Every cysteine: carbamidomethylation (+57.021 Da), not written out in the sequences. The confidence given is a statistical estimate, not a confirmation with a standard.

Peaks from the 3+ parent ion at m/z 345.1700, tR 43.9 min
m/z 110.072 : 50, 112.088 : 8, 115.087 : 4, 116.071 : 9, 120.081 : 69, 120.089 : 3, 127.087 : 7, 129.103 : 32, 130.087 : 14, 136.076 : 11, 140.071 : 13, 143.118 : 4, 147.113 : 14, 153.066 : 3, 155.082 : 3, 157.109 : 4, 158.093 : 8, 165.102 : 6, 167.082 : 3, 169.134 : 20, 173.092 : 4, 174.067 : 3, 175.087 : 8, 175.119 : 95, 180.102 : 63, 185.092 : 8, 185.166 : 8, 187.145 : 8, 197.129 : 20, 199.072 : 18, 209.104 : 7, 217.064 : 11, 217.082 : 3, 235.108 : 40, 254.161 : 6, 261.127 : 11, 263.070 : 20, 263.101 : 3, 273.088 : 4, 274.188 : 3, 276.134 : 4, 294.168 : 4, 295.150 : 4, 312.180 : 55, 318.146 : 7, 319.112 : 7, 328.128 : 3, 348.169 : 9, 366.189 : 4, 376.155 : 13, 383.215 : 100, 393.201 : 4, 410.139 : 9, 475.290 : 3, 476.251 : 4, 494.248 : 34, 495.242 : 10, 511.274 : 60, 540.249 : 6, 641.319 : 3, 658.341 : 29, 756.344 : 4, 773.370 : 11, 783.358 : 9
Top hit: LM(ox)DFQAHR
Conf.: 99%
Other possibilities: none found
Modifications: oxidation on M2
Elemental formula: C44H68N14O13S
Taxon: Homo sapiens
Marked peaks:
m/z 175.119: y1 +R
m/z 312.180: y2 +H
m/z 383.215: y3 +A
m/z 511.274: y4 +Q
m/z 658.341: y5 +F
m/z 773.370: y6 +D
m/z 261.127: b2 +LM(ox)
m/z 376.155: b3 +D
m/z 157.109: y1-H2O
m/z 158.093: y1-NH3
m/z 294.168: y2-H2O
m/z 295.150: y2-NH3
m/z 366.189: y3-NH3
m/z 494.248: y4-NH3
m/z 641.319: y5-NH3
m/z 756.344: y6-NH3
m/z 197.129: b2-CH4SO
m/z 209.104: int. AH
m/z 235.108: int. DF-CO
m/z 263.070: int. M(ox)D
m/z 263.101: int. DF
m/z 276.134: int. FQ
m/z 410.139: int. M(ox)DF
m/z 110.072: immonium H
m/z 112.088: immonium R-NH3
m/z 120.081: immonium F

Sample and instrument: Source organism: Homo sapiens. Recorded for this sample: strain: HEK293T; material: cells; method: Q Exactive, data-dependent MS/MS. The sample was digested using trypsin. Method used for fragmentation: HCD.